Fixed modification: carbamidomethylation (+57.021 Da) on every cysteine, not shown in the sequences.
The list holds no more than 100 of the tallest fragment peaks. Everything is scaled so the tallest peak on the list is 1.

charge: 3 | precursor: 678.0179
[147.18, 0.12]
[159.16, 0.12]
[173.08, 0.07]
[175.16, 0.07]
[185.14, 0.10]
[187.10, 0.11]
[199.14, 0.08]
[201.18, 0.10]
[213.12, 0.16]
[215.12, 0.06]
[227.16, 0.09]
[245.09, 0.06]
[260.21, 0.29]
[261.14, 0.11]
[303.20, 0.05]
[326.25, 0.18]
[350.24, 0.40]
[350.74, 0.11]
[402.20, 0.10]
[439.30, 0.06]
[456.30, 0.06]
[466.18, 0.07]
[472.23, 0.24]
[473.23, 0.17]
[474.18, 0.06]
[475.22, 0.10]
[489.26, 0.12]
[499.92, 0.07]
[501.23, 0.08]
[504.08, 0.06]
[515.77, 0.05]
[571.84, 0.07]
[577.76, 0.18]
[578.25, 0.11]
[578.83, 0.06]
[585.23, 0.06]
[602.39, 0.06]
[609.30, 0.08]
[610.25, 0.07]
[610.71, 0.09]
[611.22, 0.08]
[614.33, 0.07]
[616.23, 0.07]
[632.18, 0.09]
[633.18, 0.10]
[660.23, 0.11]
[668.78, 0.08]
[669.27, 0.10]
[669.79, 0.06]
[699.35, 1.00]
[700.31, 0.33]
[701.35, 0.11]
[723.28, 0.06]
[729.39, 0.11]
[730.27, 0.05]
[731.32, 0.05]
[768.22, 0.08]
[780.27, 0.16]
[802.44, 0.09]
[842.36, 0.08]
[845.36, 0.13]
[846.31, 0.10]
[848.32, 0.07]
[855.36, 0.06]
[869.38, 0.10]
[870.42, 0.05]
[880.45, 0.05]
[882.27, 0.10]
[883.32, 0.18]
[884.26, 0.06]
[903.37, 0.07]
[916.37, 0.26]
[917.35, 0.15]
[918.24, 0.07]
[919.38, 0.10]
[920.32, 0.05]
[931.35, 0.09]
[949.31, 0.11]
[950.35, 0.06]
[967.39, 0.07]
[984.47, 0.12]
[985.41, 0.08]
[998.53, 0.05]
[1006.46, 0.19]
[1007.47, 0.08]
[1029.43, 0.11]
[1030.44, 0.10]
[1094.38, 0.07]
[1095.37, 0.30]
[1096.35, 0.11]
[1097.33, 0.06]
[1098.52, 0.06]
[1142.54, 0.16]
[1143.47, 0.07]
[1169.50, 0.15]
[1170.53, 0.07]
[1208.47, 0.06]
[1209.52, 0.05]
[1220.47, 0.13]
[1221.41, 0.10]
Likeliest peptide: STEKCELTVDGLPLSLNR (0.99)
Formula: C85H146N24O31S; Calculated mass: 2031.0307 Da; Mass error: +0.6 ppm; Intensity explained: 32%; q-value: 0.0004; Measured neutral mass: 2031.032 Da
Interpreted peaks:
- y1, 175.16
- y4^2, 245.09
- y6^2, 350.24
- y3, 402.20
- y4-NH3, 472.23
- b8^2, 475.22
- y4, 489.26
- y5-NH3, 585.23
- y5, 602.39
- b11^2, 610.71
- y6, 699.35
- y6+i, 700.31
- b7, 848.32
- y8, 869.38
- y8+i, 870.42
- b8-H2O, 931.35
- b8, 949.31
- b8+i, 950.35
- y9, 984.47
- y9+i, 985.41
- b11, 1220.47
- b11+i, 1221.41

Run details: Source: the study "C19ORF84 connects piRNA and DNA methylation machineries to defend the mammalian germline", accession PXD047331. Species sampled: Mus musculus. The peptides come from proteins digested with trypsin. Fragmentation was carried out by HCD, with Orbitrap Fusion Lumos as the instrument. Low-resolution MS/MS; allow 0.5 m/z on fragment masses.